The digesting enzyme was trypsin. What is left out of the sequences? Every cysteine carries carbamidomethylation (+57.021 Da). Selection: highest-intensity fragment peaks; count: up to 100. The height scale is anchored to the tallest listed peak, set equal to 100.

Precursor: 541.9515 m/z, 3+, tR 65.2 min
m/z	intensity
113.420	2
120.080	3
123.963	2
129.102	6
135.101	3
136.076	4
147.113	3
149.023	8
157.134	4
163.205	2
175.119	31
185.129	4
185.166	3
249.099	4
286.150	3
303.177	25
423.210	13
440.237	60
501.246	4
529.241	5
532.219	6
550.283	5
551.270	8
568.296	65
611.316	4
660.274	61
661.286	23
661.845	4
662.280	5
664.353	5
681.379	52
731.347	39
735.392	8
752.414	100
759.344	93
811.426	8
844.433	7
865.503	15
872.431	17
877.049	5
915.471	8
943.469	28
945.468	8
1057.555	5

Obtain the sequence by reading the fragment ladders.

Precursor (3+) at m/z 541.9515: neutral mass 1622.833 Da.

y ions, from the C-terminus, starting at water plus a proton (19.018):
y1 175.119: +156.101 = R
y2 303.177: +128.058 = Q
y3 440.237: +137.060 = H
y4 568.296: +128.059 = Q
y5 681.379: +113.083 = L/I
y6 752.414: +71.035 = A
y7 865.503: +113.089 = L/I
MH+ - last y ion: 758.34 = a stretch of undetermined residues

We read the b series from the N-terminus, starting from a proton (1.007):
b? 532.219: +531.212 = a stretch of undetermined residues
b? 660.274: +128.055 = Q
b? 759.344: +99.070 = V
b? 872.431: +113.087 = L/I
b? 943.469: +71.038 = A

So far the sequence reads [gap 531.212]QVLALQHQR, with masses in place of the unread parts. Mass does not tell L from I, so L stands for either.

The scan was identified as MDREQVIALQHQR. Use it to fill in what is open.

531.212: MDRE, 531.211 by calculation
Whole peptide: calculated 1622.831 Da, measured 1622.833.

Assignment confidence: 0.99
Peak identities:
752.414: y(6)
759.344: b(6)
568.296: y(4)
660.274: b(5)
440.237: y(3)
681.379: y(5)
731.347: a(6)
175.119: y(1)
943.469: b(8)
303.177: y(2)
872.431: b(7)
865.503: y(7)
423.210: y(3)-NH3
915.471: a(8)
735.392: y(6)-NH3
551.270: y(4)-NH3
844.433: a(7)
532.219: b(4)
529.241: int. DREQ
664.353: y(5)-NH3
550.283: y(4)-H2O
157.134: int. IA-CO
185.129: int. IA
286.150: y(2)-NH3